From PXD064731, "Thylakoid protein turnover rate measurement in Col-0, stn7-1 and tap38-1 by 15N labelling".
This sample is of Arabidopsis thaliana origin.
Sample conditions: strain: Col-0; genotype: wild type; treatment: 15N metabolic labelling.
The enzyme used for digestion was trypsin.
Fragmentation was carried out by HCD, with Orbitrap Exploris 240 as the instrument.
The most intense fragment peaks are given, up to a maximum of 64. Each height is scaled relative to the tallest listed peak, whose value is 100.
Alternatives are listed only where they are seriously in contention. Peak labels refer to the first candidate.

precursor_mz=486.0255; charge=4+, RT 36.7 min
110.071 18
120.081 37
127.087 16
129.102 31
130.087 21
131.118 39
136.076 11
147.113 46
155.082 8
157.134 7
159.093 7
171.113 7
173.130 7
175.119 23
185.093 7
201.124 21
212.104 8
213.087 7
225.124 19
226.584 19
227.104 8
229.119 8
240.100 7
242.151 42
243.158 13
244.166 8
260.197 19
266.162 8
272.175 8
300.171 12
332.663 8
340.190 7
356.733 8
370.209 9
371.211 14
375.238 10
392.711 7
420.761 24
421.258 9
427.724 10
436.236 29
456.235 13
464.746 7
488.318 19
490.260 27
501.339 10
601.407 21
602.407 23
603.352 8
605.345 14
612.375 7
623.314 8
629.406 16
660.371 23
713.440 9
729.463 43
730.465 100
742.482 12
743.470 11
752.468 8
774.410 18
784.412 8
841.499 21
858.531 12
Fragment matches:
147.113: y1
260.197: y2
752.468: y6
266.162: b2
605.345: b5
129.102: y1-H2O
130.087: y1-NH3
660.371: y12-NH3^2
110.071: immonium H
Top candidate: KHPELVEDGAIHIEIIK (prob. 90%)
Mods: none; Explained intensity: 18%; Cleavages seen: 5 of 16; Order not fixed by the main ion series: K1-H2, P3-L5, V6-I11, H12-I15
Likely co-fragmented peptide: IQQLSLLR (2+, m/z 485.81): y1 175.119, b2 242.151, b3 370.209, y4 488.318, y5 601.407, y6 729.463